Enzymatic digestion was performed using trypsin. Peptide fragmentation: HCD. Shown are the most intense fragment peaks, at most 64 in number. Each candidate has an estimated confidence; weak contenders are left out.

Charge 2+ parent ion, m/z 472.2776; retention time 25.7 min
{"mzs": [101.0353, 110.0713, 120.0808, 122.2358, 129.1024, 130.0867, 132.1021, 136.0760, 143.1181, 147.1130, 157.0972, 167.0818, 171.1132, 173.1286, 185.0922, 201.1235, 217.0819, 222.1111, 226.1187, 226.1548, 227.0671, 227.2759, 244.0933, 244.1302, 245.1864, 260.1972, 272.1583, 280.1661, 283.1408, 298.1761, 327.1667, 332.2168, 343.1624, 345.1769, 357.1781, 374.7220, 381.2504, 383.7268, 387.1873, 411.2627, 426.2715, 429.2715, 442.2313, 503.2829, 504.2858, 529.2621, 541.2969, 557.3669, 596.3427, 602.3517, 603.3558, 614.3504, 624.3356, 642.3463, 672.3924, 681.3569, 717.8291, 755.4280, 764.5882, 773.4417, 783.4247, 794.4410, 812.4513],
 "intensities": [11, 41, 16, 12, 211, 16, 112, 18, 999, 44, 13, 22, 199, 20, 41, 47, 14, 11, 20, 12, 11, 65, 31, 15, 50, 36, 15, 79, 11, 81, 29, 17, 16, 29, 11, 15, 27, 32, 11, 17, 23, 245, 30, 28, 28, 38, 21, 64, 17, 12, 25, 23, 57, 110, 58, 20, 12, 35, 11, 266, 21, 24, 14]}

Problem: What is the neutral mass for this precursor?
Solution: Evaluating 2 × (m/z − 1.00728) gives 942.541 Da.

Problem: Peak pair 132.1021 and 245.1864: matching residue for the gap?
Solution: Gap 113.0843: leucine or isoleucine (L/I), residue mass 113.0841.

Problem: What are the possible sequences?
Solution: {"AVTDKPSLL": "99%"}

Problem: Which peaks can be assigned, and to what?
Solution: y1+ 132.1021, a2+ 143.1181, int PS-CO 157.0972, int PS-H2O 167.0818, b2+ 171.1132, int VT-CO 173.1286, int PS 185.0922, int VT 201.1235, int TD 217.0819, int KP 226.1548, int DK 244.1302, y2+ 245.1864, b3+ 272.1583, int PSL-H2O 280.1661, int PSL 298.1761, int TDK-H2O 327.1667, y3+ 332.2168, int TDK 345.1769, b4+ 387.1873, y4-H2O+ 411.2627, int KPSL 426.2715, y4+ 429.2715, int TDKP 442.2313, y5+ 557.3669, y6+ 672.3924, b7-H2O+ 681.3569, y7-H2O+ 755.4280, y7+ 773.4417, b8-H2O+ 794.4410, b8+ 812.4513

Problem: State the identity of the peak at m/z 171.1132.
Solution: Identity of m/z 171.1132: b2+ - the first 2 residues (AV), charge 1+.

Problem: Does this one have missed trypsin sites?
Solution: No, none.

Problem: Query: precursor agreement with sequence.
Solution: The error is +2.2 ppm relative to the theoretical m/z of 472.2766.

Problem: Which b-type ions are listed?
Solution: b2, b3, b4 and b8.